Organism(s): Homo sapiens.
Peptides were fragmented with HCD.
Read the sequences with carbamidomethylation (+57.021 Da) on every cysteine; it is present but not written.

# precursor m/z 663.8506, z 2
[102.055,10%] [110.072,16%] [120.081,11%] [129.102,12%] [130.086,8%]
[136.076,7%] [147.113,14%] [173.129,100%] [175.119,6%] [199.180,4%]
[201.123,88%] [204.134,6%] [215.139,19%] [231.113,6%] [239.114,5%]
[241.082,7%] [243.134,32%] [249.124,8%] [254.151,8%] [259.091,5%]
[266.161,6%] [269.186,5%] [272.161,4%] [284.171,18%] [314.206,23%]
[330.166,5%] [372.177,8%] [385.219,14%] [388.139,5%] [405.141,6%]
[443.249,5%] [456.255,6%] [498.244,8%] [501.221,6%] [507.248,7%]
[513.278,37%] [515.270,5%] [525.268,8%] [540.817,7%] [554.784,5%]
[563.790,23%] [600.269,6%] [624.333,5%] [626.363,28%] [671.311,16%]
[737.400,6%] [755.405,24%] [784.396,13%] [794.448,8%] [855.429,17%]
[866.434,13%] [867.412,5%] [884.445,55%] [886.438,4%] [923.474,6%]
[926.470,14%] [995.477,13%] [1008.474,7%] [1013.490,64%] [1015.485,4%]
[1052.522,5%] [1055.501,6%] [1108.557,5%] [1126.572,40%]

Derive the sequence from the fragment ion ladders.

With m/z 663.8506 and charge 2+, the precursor has a neutral mass of 1325.687 Da.

y ions in order from the C-terminus, measured from water plus a proton (19.018):
y1 147.113: +128.095 = K
y2 284.171: +137.058 = H
y3 385.219: +101.048 = T
y4 456.255: +71.036 = A
y5 513.278: +57.023 = G
y6 626.363: +113.085 = L/I
y7 755.405: +129.042 = E
y8 884.445: +129.040 = E
y9 1013.490: +129.045 = E
y10 1126.572: +113.082 = L/I
Delta (MH+ - last y): 200.12 = tentatively L/I + S, or T + V, order unknown

b ladder from the N-terminus, baseline proton = 1.007:
b2 201.123: +200.116 = tentatively L/I + S, or T + V, order unknown
b3 314.206: +113.083 = L/I
b4 443.249: +129.043 = E

Sequence with mass gaps: [200.116 Da]LEEELGATHK. L = Leu or Ile.

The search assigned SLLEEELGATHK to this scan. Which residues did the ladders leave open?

- SL: calculated 200.116, observed 200.116
The whole peptide comes to 1325.683 Da, against 1325.687 measured.

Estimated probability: 99%
Labelled peaks: 173.13 is a2 | 201.12 is b2 | 1013.49 is y9 | 884.45 is y8 | 1126.57 is y10 | 513.28 is y5 | 243.13 is internal-LE | 626.36 is y6 | 755.41 is y7 | 314.21 is b3 | 563.79 is y10²⁺ | 215.14 is internal-LE-CO | 284.17 is y2 | 110.07 is Imm-H | 147.11 is y1 | 385.22 is y3 | 866.43 is y8-H2O | 995.48 is y9-H2O | 129.10 is y1-H2O | 102.06 is Imm-E | 498.24 is y9-H2O²⁺ | 130.09 is y1-NH3 | 372.18 is internal-LEE | 507.25 is y9²⁺ | 241.08 is internal-EE-H2O | 737.40 is y7-H2O | 456.26 is y4 | 501.22 is internal-LEEE | 266.16 is y2-H2O | 443.25 is b4 | 259.09 is internal-EE | 239.11 is internal-TH | 554.78 is y10-H2O²⁺ | 1108.56 is y10-H2O